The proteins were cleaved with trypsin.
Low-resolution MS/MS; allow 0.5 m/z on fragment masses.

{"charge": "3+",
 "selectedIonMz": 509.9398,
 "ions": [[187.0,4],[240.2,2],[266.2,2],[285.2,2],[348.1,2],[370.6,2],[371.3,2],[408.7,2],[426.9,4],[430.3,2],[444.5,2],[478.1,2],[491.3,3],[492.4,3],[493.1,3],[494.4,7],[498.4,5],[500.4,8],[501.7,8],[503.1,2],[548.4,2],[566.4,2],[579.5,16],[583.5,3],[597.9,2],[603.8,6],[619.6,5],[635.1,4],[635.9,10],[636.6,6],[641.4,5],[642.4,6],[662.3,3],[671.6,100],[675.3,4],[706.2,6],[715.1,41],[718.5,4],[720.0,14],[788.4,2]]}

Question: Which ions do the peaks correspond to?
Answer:
371.3  b4
444.5  b9 2+
494.4  y4
579.5  y10 2+
635.9  y11 2+
641.4  y5
671.6  y12 2+
715.1  y13 2+

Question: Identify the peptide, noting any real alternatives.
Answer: VSALSKDDAFYIAK [99%]

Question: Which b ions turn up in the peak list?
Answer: b4 and b9.

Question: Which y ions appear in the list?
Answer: y4, y5, y10, y11, y12 and y13.

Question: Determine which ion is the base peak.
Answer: The identity of the m/z 671.6 peak is y12 2+: the last 12 residues (ALSKDDAFYIAK), charge 2+.

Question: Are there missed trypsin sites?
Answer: The missed-cleavage count is 1, with no cut after K6.